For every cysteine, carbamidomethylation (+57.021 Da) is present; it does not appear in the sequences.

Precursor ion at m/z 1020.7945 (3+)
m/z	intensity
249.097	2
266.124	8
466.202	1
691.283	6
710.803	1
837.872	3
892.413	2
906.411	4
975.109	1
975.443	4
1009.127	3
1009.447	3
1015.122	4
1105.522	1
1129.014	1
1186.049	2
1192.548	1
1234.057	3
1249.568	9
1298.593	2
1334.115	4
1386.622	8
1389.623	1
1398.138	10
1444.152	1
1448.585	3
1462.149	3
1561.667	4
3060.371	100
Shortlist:
1) HQEAQEACSSQGLILHGSGMLLPCGSDR plus a sodium ion in place of a proton (+21.982 Da), site not determined, 40%
2) something unlisted, 60%
Precursor neutral mass: 3059.362 Da
Peak assignments:
- 691.283: y6
- 1105.522: y10
- 1192.548: y11
- 1249.568: y12
- 1386.622: y13
- 1398.138: y26(2+)
- 1462.149: y27(2+)
- 975.109: y27(3+)
- 266.124: b2
- 466.202: b4
- 1448.585: b13
- 1561.667: b14
- 837.872: b15(2+)
- 906.411: b16(2+)
- 1129.014: b21(2+)
- 1234.057: b23(2+)
- 1389.623: y26-17(2+)
- 249.097: b2-17
- 1334.115: b25-17(2+)
- 1015.122: precursor-17(3+)
- 3060.371: precursor
- 975.443: y27(3+) 13C

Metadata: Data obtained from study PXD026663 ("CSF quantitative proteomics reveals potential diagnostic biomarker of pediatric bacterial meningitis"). Sample origin: Homo sapiens. Sample details: material: cerebrospinal fluid. Digestion was done with trypsin. Mass spectrometer: Q Exactive. These are deconvoluted peaks, so an ion of higher charge, the precursor included, can appear at its 1+ m/z.